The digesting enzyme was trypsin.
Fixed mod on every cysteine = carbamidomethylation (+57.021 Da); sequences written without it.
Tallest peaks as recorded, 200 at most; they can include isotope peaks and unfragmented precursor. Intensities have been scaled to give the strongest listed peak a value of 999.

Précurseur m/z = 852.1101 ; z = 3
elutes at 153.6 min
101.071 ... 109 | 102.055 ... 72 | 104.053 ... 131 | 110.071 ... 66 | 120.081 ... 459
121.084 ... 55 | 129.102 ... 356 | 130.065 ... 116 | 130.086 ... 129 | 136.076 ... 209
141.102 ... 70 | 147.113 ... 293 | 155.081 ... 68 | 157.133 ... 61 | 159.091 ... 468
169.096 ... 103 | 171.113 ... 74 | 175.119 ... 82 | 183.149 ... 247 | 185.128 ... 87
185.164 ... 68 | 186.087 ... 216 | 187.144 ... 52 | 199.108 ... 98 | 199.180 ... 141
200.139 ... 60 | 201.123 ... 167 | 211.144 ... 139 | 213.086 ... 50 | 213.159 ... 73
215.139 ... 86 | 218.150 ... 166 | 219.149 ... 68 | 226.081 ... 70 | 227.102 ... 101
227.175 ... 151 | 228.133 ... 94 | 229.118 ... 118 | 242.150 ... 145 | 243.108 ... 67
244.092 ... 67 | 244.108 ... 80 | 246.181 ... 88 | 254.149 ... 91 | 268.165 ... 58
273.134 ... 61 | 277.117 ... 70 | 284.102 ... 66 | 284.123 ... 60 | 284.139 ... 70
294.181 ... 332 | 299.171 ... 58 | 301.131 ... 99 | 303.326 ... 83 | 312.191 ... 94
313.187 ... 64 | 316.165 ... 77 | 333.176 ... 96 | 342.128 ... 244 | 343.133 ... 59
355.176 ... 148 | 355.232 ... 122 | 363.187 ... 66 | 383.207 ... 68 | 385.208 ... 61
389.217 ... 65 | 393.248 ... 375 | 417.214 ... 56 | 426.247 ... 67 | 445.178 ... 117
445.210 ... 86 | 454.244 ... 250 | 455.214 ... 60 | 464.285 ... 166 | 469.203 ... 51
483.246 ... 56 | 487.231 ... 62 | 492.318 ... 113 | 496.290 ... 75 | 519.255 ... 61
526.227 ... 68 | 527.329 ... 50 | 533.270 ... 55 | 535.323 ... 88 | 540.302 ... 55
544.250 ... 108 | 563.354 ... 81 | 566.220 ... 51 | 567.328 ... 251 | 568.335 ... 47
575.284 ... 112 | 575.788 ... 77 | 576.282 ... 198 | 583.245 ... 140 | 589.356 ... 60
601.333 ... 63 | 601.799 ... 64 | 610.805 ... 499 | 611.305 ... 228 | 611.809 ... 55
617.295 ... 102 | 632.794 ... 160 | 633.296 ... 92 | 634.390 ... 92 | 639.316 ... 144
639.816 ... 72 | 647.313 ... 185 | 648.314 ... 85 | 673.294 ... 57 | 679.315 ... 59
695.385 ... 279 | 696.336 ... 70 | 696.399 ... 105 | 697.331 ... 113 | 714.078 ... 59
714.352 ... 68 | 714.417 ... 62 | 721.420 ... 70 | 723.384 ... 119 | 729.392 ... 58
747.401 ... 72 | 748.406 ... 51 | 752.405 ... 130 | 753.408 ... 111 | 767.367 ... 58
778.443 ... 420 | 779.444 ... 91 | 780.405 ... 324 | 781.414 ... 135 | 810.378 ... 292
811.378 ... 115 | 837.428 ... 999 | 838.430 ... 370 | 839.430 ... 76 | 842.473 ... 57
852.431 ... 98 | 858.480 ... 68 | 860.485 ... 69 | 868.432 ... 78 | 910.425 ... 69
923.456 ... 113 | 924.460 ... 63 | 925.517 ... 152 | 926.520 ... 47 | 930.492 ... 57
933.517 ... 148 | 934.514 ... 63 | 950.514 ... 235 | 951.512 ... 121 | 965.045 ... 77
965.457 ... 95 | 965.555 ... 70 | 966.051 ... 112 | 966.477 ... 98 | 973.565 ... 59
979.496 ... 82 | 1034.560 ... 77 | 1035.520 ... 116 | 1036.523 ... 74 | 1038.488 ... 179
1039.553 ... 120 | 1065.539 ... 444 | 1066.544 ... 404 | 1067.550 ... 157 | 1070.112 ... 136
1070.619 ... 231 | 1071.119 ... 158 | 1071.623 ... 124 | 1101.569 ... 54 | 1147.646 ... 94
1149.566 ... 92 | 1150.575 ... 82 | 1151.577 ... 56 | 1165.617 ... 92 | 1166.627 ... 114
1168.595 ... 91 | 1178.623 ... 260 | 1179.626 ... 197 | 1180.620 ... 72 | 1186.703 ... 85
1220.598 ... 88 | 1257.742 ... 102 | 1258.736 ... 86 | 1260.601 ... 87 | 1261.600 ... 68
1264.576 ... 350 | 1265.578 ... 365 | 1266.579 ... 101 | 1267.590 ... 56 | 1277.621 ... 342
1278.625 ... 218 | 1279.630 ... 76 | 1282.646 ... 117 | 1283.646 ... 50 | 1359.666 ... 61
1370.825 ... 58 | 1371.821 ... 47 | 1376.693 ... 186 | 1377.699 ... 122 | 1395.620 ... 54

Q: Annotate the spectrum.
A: 101.071 imm. Q, 102.055 imm. E, 104.053 imm. M, 120.081 imm. F, 121.084 imm. F 13C, 129.102 y1-H2O, 130.086 y1-NH3, 141.102 a2, 147.113 y1, 155.081 int GP, 159.091 imm. W, 169.096 b2, 171.113 int IG, 185.164 int VI-CO, 186.087 int QG, 201.123 int ID-CO, 213.159 int VI, 226.081 int EN-H2O, 228.133 int AGV, 229.118 int ID, 242.150 int IQ, 243.108 int NAG, 244.092 int EN, 268.165 y5^2, 284.123 int PGE, 284.139 int PW, 294.181 y2, 299.171 int IQG, 355.176 b3, 383.207 int PWV, 385.208 int GVID, 389.217 int AAVF, 393.248 y3, 426.247 a4, 454.244 b4, 464.285 y4, 469.203 int PGENA, 496.290 int PWVI, 526.227 int PGENAG, 533.270 y11^2, 535.323 y5, 567.328 b5, 568.335 b5 13C, 695.385 b6, 723.384 y7, 752.405 b7, 753.408 b7 13C, 780.405 y8, 781.414 y8 13C, 837.428 y9, 838.430 y9 13C, 839.430 y9 13C2, 950.514 y10, 951.512 y10 13C, 1035.520 b10, 1036.523 b10 13C, 1065.539 y11, 1066.544 y11 13C, 1067.550 y11 13C2, 1149.566 b11, 1150.575 b11 13C, 1151.577 b11 13C2, 1178.623 y12, 1179.626 y12 13C, 1180.620 y12 13C2, 1220.598 b12, 1260.601 b13-NH3, 1261.600 b13-NH3 13C, 1277.621 b13, 1278.625 b13 13C, 1279.630 b13 13C2, 1359.666 b14-NH3, 1376.693 b14, 1377.699 b14 13C

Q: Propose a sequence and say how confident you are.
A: APWVIQGPGENAGVIDIGGGMAAVFK, confident, 99%

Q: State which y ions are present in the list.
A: y1, y2, y3, y4, y5, y7, y8, y9, y10, y11 and y12.